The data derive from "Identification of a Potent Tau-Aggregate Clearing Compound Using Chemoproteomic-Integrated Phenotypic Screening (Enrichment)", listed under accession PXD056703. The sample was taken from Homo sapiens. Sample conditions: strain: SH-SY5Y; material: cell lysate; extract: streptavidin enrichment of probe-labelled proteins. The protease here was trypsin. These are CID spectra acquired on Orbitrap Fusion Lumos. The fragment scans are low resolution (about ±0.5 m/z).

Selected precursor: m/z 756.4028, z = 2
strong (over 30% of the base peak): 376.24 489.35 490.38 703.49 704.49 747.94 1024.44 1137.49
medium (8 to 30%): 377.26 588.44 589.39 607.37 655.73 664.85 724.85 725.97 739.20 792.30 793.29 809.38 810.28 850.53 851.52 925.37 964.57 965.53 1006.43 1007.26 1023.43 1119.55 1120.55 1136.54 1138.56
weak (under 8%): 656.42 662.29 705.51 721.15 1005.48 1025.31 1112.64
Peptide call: ALDTM[Oxidation]NFDVIK[TMT6plex]
Confidence in the match: 99%
Modifications: oxidation on M5 and a TMT 6/10/11-plex tag on K11 | Calculated monoisotopic mass: 1510.7904 Da | Precursor mass error: +0.4 ppm | Intensity explained: 48%
Fragment ions: y1 376.24; y1 isotope 377.26; y2 489.35; y3 588.44; b6 662.29; y4 703.49; y10^2 721.15; b7-17 792.30; b7 809.38; y5 850.53; y6 964.57; b9-18 1005.48; b9-17 1006.43; b9 1023.43; b10-17 1119.55; b10-17 isotope 1120.55; b10 1136.54